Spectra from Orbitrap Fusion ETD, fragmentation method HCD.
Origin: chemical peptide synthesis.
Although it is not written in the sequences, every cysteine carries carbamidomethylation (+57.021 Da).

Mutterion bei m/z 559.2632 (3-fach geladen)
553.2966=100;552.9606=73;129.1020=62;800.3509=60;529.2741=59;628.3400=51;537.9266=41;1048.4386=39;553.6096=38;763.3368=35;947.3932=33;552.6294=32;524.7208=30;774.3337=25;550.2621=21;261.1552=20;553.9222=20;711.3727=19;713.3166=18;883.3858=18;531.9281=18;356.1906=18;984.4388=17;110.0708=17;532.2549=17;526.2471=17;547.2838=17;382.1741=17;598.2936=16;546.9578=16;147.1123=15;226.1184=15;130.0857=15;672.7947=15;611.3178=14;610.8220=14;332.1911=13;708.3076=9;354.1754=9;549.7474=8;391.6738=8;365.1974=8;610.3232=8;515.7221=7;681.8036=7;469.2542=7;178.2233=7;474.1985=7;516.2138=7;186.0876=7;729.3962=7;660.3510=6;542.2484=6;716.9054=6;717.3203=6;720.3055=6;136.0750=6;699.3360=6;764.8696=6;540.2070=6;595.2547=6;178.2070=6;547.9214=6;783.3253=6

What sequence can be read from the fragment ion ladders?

The 3+ precursor at m/z 559.2632 corresponds to a neutral mass of 1674.768 Da.

Stepping through the y ions from the C-terminus, beginning from water plus a proton (19.018):
y1 147.1123: +128.0945 = K
y2 261.1552: +114.0429 = N
y3 332.1911: +71.0359 = A
y4 469.2542: +137.0631 = H
y5 598.2936: +129.0394 = E
y6 713.3166: +115.0230 = D
y7 800.3509: +87.0343 = S
y8 947.3932: +147.0423 = M(+15.99)
y9 1048.4386: +101.0454 = T
Beyond the last y ion, up to the whole peptide (MH+): 627.34 = a stretch of undetermined residues

The b series goes from the N-terminus, and its starting value is a proton (1.007):
b? 529.2741: +528.2668 = a stretch of undetermined residues
b? 628.3400: +99.0659 = V
b? 729.3962: +101.0562 = T

Result: {528.2668}VTM(ox)SDEHANK, incomplete where a mass is shown.

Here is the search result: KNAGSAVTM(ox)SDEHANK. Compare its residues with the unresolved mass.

528.2668: KNAGSA, 528.266 by calculation
Peptide mass: 1674.763 Da (calculated).

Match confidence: 0.99
Marked peaks: [(110.0708, "immonium H"), (129.1020, "y1-H2O"), (130.0857, "y1-NH3"), (147.1123, "y1"), (186.0876, "NA internal"), (226.1184, "b2-NH3"), (261.1552, "y2"), (332.1911, "y3"), (354.1754, "b4-NH3"), (356.1906, "b8-H2O^2+"), (365.1974, "b8^2+"), (391.6738, "y7-H2O^2+"), (469.2542, "y4"), (474.1985, "y8^2+"), (515.7221, "y9-H2O^2+"), (516.2138, "y9-NH3^2+"), (524.7208, "y9^2+"), (529.2741, "b6"), (537.9266, "prec-CH4SO^3+"), (595.2547, "b12-H2O^2+"), (598.2936, "y5"), (610.3232, "b7-H2O"), (611.3178, "b7-NH3"), (628.3400, "b7"), (672.7947, "b13^2+"), (681.8036, "y13^2+"), (708.3076, "b14^2+"), (711.3727, "b8-H2O"), (713.3166, "y6"), (717.3203, "y14^2+"), (729.3962, "b8"), (774.3337, "y15^2+"), (783.3253, "y7-NH3"), (800.3509, "y7"), (883.3858, "y8-CH4SO"), (947.3932, "y8"), (984.4388, "y9-CH4SO"), (1048.4386, "y9")]